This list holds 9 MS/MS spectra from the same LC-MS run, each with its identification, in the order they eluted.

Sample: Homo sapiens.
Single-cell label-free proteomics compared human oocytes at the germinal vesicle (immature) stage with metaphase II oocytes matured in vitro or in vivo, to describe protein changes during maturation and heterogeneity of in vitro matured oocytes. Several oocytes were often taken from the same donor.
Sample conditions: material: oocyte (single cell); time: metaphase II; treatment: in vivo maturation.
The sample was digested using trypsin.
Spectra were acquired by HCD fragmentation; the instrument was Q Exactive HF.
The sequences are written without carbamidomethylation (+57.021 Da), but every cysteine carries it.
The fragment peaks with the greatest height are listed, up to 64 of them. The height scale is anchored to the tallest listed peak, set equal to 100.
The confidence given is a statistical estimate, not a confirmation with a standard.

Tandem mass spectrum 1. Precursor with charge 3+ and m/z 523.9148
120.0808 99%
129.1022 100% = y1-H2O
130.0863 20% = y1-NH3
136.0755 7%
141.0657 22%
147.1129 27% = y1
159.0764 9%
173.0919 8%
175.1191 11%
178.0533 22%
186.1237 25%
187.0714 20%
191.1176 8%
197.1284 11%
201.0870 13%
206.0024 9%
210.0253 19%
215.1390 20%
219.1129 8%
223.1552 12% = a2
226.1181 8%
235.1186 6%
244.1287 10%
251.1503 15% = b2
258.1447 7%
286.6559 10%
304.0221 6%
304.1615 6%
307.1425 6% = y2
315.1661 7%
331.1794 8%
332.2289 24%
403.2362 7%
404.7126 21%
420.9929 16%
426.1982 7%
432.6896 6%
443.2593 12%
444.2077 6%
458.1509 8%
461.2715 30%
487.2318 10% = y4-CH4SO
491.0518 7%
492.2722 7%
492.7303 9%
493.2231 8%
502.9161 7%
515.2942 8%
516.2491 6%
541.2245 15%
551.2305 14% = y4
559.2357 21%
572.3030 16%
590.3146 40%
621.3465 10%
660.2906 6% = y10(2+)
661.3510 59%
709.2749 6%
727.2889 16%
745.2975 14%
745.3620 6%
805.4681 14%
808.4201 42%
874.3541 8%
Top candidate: HLCETLKHPM[Oxidation]CK
Conf.: fairly confident
From protein: NACHT, LRR and PYD domains-containing protein 9 (NLRP9, Q7RTR0); Protein positions: 704-715; Neutral mass: 1568.723 Da

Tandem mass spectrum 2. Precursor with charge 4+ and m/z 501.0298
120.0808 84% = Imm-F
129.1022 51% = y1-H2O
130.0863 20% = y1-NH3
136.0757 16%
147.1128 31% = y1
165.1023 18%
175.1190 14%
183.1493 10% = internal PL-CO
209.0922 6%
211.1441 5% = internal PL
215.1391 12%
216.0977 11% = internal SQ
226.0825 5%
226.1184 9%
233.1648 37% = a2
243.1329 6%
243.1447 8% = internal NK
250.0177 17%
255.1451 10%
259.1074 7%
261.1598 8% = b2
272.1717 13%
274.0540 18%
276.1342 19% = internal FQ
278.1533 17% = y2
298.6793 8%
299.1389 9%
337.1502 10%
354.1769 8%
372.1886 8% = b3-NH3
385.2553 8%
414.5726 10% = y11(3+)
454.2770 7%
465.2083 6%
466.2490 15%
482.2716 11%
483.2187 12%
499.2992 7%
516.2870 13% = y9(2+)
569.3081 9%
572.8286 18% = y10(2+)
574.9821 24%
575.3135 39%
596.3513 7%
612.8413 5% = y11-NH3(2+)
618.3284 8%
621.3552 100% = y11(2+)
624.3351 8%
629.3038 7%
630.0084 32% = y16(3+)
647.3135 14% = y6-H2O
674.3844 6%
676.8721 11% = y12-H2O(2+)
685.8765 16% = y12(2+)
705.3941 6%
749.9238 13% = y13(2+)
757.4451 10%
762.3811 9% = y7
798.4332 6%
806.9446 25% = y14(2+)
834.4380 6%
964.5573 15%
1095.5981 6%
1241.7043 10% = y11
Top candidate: IFQNKEPLIRPTASQMK
Conf.: confident
From protein: NACHT, LRR and PYD domains-containing protein 11 (NLRP11, P59045); Protein positions: 601-617; Neutral mass: 2000.090 Da

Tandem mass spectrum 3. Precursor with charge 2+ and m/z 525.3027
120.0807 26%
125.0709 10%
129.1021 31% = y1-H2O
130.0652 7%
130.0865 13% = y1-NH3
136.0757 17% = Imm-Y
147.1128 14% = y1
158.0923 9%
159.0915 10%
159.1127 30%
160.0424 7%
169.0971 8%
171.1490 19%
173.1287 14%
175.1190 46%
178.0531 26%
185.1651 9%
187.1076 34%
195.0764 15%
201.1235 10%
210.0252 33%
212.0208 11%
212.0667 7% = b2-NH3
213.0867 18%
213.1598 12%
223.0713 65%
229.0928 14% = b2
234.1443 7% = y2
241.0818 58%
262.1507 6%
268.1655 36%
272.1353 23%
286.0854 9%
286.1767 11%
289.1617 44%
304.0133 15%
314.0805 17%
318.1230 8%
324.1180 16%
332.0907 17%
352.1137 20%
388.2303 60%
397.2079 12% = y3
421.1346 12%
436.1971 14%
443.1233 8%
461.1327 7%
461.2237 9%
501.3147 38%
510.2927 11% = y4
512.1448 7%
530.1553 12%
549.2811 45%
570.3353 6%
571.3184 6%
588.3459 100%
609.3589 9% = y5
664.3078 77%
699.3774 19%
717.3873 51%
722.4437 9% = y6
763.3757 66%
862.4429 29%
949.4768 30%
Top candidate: NNVLVLYSK
Conf.: fairly confident
From protein: Protein disulfide-isomerase A5 (PDIA5, Q14554); Protein positions: 47-55; Neutral mass: 1048.591 Da

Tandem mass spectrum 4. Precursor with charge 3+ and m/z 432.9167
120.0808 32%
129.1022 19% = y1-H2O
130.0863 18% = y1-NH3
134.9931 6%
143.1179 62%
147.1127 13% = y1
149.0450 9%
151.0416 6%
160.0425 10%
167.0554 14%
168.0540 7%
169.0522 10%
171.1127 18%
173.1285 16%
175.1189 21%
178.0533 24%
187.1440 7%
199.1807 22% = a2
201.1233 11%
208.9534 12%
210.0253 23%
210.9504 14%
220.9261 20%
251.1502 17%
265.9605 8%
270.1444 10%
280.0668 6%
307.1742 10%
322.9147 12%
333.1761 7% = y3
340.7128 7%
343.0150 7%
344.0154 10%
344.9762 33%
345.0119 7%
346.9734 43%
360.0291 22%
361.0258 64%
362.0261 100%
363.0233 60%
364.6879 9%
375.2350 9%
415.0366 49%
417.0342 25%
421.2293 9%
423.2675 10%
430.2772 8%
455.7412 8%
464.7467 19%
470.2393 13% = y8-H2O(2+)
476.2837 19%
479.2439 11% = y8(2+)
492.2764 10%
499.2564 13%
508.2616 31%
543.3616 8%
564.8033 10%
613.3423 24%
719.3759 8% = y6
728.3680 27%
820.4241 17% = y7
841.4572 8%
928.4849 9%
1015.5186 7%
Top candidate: LLLHTICLGEK
Conf.: fairly confident
From protein: Nucleoplasmin-2 (NPM2, Q86SE8); Protein positions: 44-54; Neutral mass: 1295.728 Da

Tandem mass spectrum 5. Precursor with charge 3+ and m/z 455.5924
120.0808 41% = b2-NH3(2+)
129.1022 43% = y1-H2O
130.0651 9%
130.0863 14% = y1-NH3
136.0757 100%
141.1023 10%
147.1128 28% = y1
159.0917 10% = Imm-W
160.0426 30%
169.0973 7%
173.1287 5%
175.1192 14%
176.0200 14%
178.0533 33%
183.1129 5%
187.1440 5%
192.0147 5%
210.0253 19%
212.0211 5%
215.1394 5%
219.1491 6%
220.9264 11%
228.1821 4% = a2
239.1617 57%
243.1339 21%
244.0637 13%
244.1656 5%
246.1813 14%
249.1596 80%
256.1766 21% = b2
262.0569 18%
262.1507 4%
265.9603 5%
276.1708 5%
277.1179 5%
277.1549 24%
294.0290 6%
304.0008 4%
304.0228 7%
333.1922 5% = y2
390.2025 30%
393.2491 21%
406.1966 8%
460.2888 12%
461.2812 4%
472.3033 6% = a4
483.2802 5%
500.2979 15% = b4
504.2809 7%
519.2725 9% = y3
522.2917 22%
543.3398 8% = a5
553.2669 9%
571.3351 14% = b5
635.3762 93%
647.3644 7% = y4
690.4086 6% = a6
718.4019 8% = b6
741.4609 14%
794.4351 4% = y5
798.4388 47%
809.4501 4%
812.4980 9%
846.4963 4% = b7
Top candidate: RVPFAFKWWK
Conf.: confident
From protein: Inactive protein-arginine deiminase type-6 (PADI6, Q6TGC4); Protein positions: 682-691; Neutral mass: 1363.755 Da
Another precursor seems to contribute: LYIEFVK/2 at m/z 456.27, with 246.1813 is y2; 277.1549 is b2; 393.2491 is y3; 522.2917 is y4; 635.3762 is y5; 798.4388 is y6

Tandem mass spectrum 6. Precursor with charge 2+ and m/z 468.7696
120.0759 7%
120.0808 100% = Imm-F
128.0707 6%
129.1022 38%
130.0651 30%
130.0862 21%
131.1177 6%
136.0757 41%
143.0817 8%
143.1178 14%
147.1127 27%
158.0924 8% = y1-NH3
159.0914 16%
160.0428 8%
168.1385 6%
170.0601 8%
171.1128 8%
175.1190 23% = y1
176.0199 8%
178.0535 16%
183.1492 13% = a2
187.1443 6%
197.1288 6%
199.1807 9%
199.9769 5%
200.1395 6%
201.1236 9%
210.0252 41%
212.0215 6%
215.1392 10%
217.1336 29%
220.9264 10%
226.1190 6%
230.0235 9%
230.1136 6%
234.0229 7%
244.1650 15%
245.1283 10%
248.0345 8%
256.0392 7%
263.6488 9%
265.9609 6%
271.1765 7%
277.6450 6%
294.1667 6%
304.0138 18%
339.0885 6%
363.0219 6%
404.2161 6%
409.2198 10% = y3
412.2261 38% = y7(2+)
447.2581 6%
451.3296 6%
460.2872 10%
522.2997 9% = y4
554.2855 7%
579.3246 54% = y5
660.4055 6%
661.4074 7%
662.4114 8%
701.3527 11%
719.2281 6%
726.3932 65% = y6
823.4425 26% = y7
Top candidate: IPFGIFSR
Conf.: confident
From protein: Leucine-rich repeat protein SHOC-2 (SHOC2, Q9UQ13); Protein positions: 370-377; Neutral mass: 935.525 Da

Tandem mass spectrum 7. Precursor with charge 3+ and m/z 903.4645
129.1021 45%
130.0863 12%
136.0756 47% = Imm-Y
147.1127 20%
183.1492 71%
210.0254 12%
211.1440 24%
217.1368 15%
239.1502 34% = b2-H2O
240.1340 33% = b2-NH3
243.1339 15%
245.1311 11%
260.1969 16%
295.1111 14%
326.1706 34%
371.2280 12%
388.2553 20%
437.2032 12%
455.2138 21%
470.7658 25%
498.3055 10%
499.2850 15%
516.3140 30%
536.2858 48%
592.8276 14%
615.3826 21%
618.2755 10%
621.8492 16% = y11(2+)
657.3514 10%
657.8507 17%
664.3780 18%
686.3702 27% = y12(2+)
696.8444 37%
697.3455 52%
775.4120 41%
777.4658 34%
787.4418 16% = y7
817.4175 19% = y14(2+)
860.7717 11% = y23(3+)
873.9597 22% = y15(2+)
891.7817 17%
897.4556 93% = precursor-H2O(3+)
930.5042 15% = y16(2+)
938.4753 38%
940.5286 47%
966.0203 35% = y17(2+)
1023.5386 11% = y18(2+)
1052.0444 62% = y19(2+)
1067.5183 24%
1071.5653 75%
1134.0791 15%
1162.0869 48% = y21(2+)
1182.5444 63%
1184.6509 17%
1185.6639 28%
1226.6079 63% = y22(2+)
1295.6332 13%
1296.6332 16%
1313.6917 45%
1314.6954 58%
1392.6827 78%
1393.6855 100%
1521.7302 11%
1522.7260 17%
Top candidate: QKEGYGDALLFDELRADQLLSNGR
Conf.: fairly confident
From protein: Inactive protein-arginine deiminase type-6 (PADI6, Q6TGC4); Protein positions: 518-541; Neutral mass: 2707.372 Da

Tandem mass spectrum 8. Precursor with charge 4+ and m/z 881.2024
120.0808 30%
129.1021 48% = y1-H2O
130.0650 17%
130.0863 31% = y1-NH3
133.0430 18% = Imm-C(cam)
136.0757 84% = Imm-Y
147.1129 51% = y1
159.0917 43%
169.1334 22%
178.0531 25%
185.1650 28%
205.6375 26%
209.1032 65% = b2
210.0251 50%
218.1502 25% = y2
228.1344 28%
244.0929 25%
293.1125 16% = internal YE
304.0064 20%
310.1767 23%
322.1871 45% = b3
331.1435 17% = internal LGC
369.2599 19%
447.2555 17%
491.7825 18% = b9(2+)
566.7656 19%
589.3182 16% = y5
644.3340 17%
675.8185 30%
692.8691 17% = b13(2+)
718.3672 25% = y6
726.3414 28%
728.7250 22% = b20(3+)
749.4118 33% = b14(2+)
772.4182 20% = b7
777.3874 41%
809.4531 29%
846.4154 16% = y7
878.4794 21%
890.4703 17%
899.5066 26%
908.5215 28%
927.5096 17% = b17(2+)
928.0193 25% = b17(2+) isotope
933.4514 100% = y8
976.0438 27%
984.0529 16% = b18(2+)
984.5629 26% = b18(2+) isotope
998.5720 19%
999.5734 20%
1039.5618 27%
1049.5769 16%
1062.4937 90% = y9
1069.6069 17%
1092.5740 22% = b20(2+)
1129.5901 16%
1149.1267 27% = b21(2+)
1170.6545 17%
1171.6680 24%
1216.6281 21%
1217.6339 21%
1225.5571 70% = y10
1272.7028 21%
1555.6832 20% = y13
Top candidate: AHLHANKPLSVTDLKEVLGCLYESQEEELAK
Conf.: confident
From protein: NACHT, LRR and PYD domains-containing protein 7 (NLRP7, Q8WX94); Protein positions: 555-585; Neutral mass: 3520.780 Da

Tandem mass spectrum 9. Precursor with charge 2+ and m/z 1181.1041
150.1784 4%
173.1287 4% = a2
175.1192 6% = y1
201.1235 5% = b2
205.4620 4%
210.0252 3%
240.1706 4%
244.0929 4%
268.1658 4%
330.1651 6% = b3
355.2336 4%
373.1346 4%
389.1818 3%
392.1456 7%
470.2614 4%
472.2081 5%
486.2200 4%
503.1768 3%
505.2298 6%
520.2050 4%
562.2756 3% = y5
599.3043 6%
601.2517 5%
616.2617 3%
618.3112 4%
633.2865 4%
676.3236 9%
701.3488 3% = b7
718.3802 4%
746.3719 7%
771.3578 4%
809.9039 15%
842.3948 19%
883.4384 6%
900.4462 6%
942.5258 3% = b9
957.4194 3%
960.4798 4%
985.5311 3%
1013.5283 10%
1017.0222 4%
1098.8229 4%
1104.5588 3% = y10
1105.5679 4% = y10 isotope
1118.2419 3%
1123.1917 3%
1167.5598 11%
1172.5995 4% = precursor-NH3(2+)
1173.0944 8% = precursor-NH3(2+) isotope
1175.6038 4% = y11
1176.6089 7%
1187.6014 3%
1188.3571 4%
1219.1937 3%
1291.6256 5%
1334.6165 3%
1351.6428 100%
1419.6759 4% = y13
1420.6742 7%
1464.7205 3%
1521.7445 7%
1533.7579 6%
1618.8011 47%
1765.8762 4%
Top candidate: SLEIGSNKIEDAGMQLLCGGLR
Conf.: fairly confident
From protein: NACHT, LRR and PYD domains-containing protein 11 (NLRP11, P59045); Protein positions: 864-885; Neutral mass: 2360.194 Da